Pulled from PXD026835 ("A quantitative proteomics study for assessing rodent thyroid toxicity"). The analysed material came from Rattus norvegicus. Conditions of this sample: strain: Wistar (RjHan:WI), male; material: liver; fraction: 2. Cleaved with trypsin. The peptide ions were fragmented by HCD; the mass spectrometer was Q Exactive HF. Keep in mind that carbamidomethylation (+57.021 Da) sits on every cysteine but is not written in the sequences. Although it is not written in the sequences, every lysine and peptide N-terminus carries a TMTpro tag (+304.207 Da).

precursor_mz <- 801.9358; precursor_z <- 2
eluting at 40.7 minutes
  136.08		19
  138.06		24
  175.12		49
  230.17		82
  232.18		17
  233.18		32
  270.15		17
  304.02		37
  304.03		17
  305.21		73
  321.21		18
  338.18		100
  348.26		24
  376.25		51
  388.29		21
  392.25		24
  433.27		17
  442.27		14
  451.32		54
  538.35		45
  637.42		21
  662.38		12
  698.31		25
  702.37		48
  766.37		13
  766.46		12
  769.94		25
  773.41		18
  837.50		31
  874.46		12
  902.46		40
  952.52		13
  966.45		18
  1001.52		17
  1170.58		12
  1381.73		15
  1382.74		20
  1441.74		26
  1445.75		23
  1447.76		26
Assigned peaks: 305.21 tag ion; 451.32 y1; 376.25 b1; 702.37 b4-CH4SO; 538.35 y2; 902.46 b6-CH4SO; 837.50 y5; 769.94 precursor-CH4SO 2+; 348.26 a1; 637.42 y3; 966.45 b6; 773.41 b5-CH4SO; 1001.52 b7-CH4SO; 952.52 y6; 766.37 b4; 766.46 y4
Putative peptide: AM[Oxidation]QDAEVSK
Assignment confidence: high, 99%
Error: -0.6 ppm
Bond coverage: 7 of 8
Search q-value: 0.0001
Residues the ladder does not order: M2-Q3